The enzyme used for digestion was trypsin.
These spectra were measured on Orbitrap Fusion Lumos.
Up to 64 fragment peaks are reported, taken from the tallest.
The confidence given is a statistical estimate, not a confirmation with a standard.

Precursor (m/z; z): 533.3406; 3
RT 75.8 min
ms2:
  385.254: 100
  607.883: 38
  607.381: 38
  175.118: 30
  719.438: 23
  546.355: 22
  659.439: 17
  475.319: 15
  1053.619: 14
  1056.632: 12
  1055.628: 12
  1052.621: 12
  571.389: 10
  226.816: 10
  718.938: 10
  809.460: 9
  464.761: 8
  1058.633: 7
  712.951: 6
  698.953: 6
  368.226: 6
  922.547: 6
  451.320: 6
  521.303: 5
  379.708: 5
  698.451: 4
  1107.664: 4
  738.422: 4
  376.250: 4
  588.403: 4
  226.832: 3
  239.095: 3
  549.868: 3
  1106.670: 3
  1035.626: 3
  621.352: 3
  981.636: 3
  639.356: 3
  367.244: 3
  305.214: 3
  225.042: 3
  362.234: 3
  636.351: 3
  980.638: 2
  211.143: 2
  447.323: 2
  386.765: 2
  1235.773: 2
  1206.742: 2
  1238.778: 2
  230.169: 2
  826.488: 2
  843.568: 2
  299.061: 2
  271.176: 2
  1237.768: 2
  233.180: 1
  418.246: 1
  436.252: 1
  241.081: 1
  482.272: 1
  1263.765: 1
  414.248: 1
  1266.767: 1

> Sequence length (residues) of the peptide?
Peptide length = 12 residues.

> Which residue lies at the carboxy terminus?
Arginine, symbol R.

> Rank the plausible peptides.
(tmtpro)-AVALLAVRDPLR
Confidence in the match: secure, 99%

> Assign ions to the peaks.
175.118: y1, 211.143: internal PL, 271.176: y2-NH3, 305.214: cleaved tag, 367.244: y3-H2O, 368.226: y3-NH3, 376.250: b1, 385.254: y3, 447.323: a2, 475.319: b2, 482.272: y4-H2O, 546.355: b3, 549.868: b8(2+), 607.381: b9(2+), 607.883: b9(2+) isotope, 639.356: y5-NH3, 659.439: b4, 738.422: y6-NH3, 809.460: y7-NH3, 826.488: y7, 922.547: y8-NH3, 1035.626: y9-NH3, 1106.670: y10-NH3

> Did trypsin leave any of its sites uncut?
Cleavage was missed after R8, for a total of 1.

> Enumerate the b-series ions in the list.
b1, b2, b3, b4, b8 and b9.